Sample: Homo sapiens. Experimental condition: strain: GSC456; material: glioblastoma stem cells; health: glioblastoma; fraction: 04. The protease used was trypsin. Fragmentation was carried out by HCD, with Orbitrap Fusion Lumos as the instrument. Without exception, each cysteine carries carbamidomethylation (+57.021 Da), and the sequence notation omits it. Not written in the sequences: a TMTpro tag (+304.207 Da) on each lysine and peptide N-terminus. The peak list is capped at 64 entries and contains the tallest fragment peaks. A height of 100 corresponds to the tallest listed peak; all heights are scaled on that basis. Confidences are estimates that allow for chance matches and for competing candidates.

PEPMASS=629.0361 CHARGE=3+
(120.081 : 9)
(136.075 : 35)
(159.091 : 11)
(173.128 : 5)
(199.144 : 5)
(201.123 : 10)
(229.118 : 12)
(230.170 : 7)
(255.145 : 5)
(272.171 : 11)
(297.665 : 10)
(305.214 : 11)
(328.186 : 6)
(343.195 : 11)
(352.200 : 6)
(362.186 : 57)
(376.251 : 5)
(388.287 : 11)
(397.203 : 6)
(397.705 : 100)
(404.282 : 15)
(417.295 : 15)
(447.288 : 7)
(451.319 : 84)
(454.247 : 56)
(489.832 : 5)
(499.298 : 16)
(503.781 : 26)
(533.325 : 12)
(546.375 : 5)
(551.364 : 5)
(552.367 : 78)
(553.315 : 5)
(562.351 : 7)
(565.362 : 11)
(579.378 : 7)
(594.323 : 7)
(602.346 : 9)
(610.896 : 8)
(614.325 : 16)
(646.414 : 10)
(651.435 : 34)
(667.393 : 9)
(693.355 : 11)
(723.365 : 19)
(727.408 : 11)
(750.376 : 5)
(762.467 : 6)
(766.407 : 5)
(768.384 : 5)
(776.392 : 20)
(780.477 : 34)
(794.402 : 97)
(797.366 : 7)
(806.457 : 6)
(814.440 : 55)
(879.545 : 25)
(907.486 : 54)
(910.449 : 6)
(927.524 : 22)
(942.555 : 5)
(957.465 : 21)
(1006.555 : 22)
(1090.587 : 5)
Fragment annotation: y1 +K = 451.319, y2 +T = 552.367, y3 +V = 651.435, y4 +E = 780.477, y5 +V = 879.545, b1 +A = 376.251, b2 +A = 447.288, b3 +M(ox) = 594.323, b4 +E = 723.365, b5 +A = 794.402, b6 +L = 907.486, b7 +V = 1006.555, y4-H2O = 762.467, b5-H2O = 776.392, b7-CH4SO = 942.555, a5 = 766.407, internal-VT-CO = 173.128, internal-VV = 199.144, internal-VT = 201.123, internal-VE = 229.118, internal-VVE = 328.186, whole tag = 305.214
Likeliest peptide: AAM(ox)EALVVEVTK
Estimated confidence: confident, 99%
Precursor mass error: -1.2 ppm; Explained intensity: 45%; Bond coverage: 11 of 11; From protein: ATP-dependent RNA helicase A (DHX9, Q08211); Residues: 1105-1116; Species: Homo sapiens